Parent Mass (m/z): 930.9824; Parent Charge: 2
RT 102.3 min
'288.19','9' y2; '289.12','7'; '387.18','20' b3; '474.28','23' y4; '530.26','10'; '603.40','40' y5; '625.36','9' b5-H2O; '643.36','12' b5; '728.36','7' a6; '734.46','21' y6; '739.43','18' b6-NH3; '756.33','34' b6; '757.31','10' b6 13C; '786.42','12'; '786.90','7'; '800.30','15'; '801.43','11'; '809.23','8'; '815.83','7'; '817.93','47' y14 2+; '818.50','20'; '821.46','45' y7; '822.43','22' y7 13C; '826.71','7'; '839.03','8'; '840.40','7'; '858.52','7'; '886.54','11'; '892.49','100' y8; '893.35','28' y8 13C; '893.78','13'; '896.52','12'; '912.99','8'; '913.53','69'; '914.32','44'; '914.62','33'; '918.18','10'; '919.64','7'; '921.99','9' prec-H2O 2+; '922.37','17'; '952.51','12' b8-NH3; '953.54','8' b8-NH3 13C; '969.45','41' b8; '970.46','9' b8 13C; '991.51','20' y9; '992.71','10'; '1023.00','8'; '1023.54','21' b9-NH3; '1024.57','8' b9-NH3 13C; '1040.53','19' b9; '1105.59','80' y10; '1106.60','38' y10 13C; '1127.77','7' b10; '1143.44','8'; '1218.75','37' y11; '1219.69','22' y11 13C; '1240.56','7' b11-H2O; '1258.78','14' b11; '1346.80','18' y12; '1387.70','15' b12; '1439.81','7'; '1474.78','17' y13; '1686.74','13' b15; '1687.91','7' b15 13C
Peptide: IIC[+57.0215]QQINVASMESVLR
Confidence in the match: 0.99
Modified residues: carbamidomethylation on C3
Molecular formula: C78H137N23O25S2
Calculated mass: 1859.9597 Da
Share of listed intensity explained: 69%
Cleavages seen: 13 of 15
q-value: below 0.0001
From protein: Eukaryotic translation initiation factor 3 subunit A (AB1Y20_015703, A0AB34JZA6)
Location: 75-90
Order not fixed by the main ion series: S13-V14

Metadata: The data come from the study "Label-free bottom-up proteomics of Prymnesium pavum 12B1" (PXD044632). Sample origin: Prymnesium parvum. Sample conditions: strain: 12B1; material: lyophilized cell pellet; extract: tryptic peptides (urea/SDS lysate). Digestion protease: trypsin. The instrument was Orbitrap Fusion, and the fragmentation method was CID. Fragment m/z values are accurate only to about 0.5.